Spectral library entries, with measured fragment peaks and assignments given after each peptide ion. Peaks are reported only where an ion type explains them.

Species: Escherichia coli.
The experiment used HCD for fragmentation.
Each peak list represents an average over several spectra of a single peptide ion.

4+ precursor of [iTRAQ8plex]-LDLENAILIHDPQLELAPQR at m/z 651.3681
- mz 101.072 | int 19 | assignment immonium Q
- mz 102.056 | int 54 | assignment immonium E
- mz 110.072 | int 67 | assignment immonium H
- mz 158.093 | int 13 | assignment y1-NH3
- mz 175.120 | int 31 | assignment y1
- mz 185.130 | int 9 | assignment int(AI)
- mz 186.088 | int 11 | assignment int(NA)
- mz 199.182 | int 11 | assignment int(IL-CO)
- mz 200.620 | int 11 | assignment y3²⁺
- mz 201.124 | int 14 | assignment int(DL-CO)
- mz 215.140 | int 12 | assignment int(LE-CO)
- mz 226.120 | int 22 | assignment int(PQ)
- mz 227.176 | int 9 | assignment int(IL)
- mz 229.120 | int 10 | assignment int(DL)
- mz 243.134 | int 13 | assignment int(LE)
- mz 253.095 | int 60 | assignment int(HD)
- mz 299.173 | int 11 | assignment int(NAI)
- mz 305.211 | int 22 | assignment cleaved tag
- mz 364.238 | int 8 | assignment int(LIH)
- mz 366.179 | int 21 | assignment int(IHD)
- mz 383.204 | int 24 | assignment y3-NH3
- mz 400.233 | int 59 | assignment y3
- mz 418.296 | int 36 | assignment b1
- mz 471.270 | int 34 | assignment y4
- mz 479.266 | int 14 | assignment int(LIHD)
- mz 533.324 | int 100 | assignment b2
- mz 584.355 | int 46 | assignment y5
- mz 646.410 | int 34 | assignment b3
- mz 713.398 | int 26 | assignment y6
- mz 775.451 | int 31 | assignment b4
- mz 826.483 | int 18 | assignment y7
- mz 888.995 | int 11 | assignment b13²⁺
- mz 889.496 | int 28 | assignment b5
- mz 960.533 | int 21 | assignment b6
- mz 1051.596 | int 58 | assignment y9
- mz 1073.618 | int 10 | assignment b7
- mz 1166.623 | int 14 | assignment y10
- mz 1186.703 | int 9 | assignment b8
- mz 1303.687 | int 9 | assignment y11
Certainty: very high, 99%

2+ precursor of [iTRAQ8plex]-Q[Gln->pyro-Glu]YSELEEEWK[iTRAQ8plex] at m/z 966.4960
- mz 102.056 | int 16 | assignment immonium E
- mz 159.093 | int 67 | assignment immonium W
- mz 305.211 | int 42 | assignment cleaved tag
- mz 451.319 | int 100 | assignment y1
- mz 637.401 | int 45 | assignment y2
- mz 666.342 | int 11 | assignment b3
- mz 766.439 | int 11 | assignment y3
- mz 767.387 | int 28 | assignment a4
- mz 795.386 | int 90 | assignment b4
- mz 880.477 | int 22 | assignment a5
- mz 895.480 | int 16 | assignment y4
- mz 908.470 | int 60 | assignment b5
- mz 1009.521 | int 17 | assignment a6
- mz 1037.513 | int 77 | assignment b6
- mz 1166.557 | int 70 | assignment b7
- mz 1267.600 | int 18 | assignment a8
- mz 1277.591 | int 10 | assignment b8-H2O
- mz 1295.599 | int 88 | assignment b8
- mz 1453.686 | int 16 | assignment a9
- mz 1481.687 | int 31 | assignment b9
Certainty: very high, 99%

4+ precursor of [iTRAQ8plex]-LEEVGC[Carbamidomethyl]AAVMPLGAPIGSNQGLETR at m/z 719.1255
- mz 101.072 | int 28 | assignment immonium Q
- mz 102.056 | int 29 | assignment immonium E
- mz 104.054 | int 48 | assignment immonium M
- mz 133.044 | int 49 | assignment immonium C(cam)
- mz 175.121 | int 36 | assignment y1
- mz 226.120 | int 25 | assignment int(GAP)
- mz 268.167 | int 99 | assignment int(PLG)
- mz 276.168 | int 35 | assignment y2
- mz 305.212 | int 34 | assignment cleaved tag
- mz 339.205 | int 61 | assignment int(PLGA)
- mz 405.211 | int 19 | assignment y3
- mz 418.297 | int 51 | assignment b1
- mz 547.342 | int 36 | assignment b2
- mz 575.320 | int 48 | assignment y5
- mz 586.312 | int 17 | assignment y11²⁺
- mz 676.384 | int 100 | assignment b3
- mz 775.455 | int 38 | assignment b4
- mz 817.417 | int 18 | assignment y7
- mz 832.476 | int 36 | assignment b5
- mz 904.469 | int 18 | assignment y8
- mz 961.478 | int 77 | assignment y9
- mz 992.508 | int 26 | assignment b6
- mz 1063.546 | int 27 | assignment b7
- mz 1064.535 | int 16 | assignment b7 13C
- mz 1134.575 | int 60 | assignment b8
- mz 1171.618 | int 85 | assignment y11
- mz 1233.650 | int 27 | assignment b9
- mz 1299.681 | int 25 | assignment y13
Certainty: very high, 99%

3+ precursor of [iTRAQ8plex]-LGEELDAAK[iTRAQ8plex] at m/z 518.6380
- mz 102.056 | int 57 | assignment immonium E
- mz 261.681 | int 9 | assignment y2²⁺
- mz 300.158 | int 7 | assignment int(LDA)
- mz 305.211 | int 37 | assignment cleaved tag
- mz 316.116 | int 9 | assignment int(GEE)
- mz 390.302 | int 10 | assignment a1
- mz 418.296 | int 83 | assignment b1
- mz 451.318 | int 100 | assignment y1
- mz 475.318 | int 36 | assignment b2
- mz 522.356 | int 61 | assignment y2
- mz 576.368 | int 13 | assignment a3
- mz 593.393 | int 27 | assignment y3
- mz 604.363 | int 70 | assignment b3
- mz 708.420 | int 24 | assignment y4
- mz 846.488 | int 7 | assignment b5
- mz 961.517 | int 29 | assignment b6
Certainty: very high, 99%

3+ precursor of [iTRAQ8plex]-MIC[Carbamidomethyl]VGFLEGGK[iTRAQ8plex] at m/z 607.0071
- mz 102.056 | int 27 | assignment immonium E
- mz 104.054 | int 13 | assignment immonium M
- mz 133.044 | int 40 | assignment immonium C(cam)
- mz 305.212 | int 40 | assignment cleaved tag
- mz 317.130 | int 9 | assignment int(C[Carbamidomethyl]VG)
- mz 408.259 | int 11 | assignment a1
- mz 436.254 | int 82 | assignment b1
- mz 451.319 | int 60 | assignment y1
- mz 508.342 | int 26 | assignment y2
- mz 549.340 | int 60 | assignment b2
- mz 565.363 | int 96 | assignment y3
- mz 676.399 | int 15 | assignment y4-H2O
- mz 681.373 | int 11 | assignment a3
- mz 694.408 | int 51 | assignment y4
- mz 709.370 | int 55 | assignment b3
- mz 807.493 | int 16 | assignment y5
- mz 865.463 | int 100 | assignment b5
- mz 984.539 | int 21 | assignment a6
- mz 1012.531 | int 41 | assignment b6
Certainty: very high, 99%